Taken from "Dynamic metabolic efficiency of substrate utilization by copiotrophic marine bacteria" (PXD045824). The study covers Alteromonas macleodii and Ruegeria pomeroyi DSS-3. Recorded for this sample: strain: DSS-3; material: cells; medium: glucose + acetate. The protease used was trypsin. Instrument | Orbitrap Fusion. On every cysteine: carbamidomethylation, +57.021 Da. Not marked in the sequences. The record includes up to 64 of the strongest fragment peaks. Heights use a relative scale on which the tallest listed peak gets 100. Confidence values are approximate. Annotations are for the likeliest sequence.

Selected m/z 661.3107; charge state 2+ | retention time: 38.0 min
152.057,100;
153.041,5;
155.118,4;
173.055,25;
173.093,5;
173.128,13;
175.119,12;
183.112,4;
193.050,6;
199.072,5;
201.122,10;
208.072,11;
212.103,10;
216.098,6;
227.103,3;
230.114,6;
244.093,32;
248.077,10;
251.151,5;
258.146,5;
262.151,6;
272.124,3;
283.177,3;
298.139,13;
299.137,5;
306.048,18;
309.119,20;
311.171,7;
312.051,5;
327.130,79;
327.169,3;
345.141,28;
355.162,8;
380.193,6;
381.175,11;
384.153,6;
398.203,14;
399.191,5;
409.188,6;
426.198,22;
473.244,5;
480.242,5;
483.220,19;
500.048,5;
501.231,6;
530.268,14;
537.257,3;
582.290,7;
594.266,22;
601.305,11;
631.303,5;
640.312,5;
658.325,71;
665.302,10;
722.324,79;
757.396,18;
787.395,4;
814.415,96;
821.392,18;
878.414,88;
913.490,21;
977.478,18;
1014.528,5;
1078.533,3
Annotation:
y1 +R: 175.119
y2 +S: 262.151
y3 +M[Oxidation]: 409.188
y5 +GQ: 594.266
y6 +A: 665.302
y7 +G: 722.324
y8 +V: 821.392
y9 +G: 878.414
y10 +V: 977.478
y11 +T: 1078.533
b2 +DG: 173.055
b3 +A: 244.093
b4 +T: 345.141
b6 +VG: 501.231
y4-CH4SO: 473.244
y5-CH4SO: 530.268
y6-CH4SO: 601.305
y7-CH4SO: 658.325
y8-CH4SO: 757.396
y9-CH4SO: 814.415
y10-CH4SO: 913.490
y10-H2O++: 480.242
y11-CH4SO: 1014.528
b4-H2O: 327.130
b5-H2O: 426.198
b6-H2O: 483.220
b7-H2O: 582.290
a3: 216.098
int. AT: 173.093
int. TV-CO: 173.128
int. TV-H2O: 183.112
int. TV: 201.122
int. GAT-H2O: 212.103
int. GAT: 230.114
int. TVG: 258.146
Suggested sequence: DGATVGVGAGQM[Oxidation]SR - secure, 99%
Explained intensity: 73%; Bonds covered: 11 of 13; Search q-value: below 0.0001; Source protein: Bifunctional purine biosynthesis protein PurH (purH, Q5LN38); Location: 430-443; Protein's organism: Ruegeria pomeroyi; Observed mass: 1320.607 Da; Order not shown by the fragments: D1-G2, G10-Q11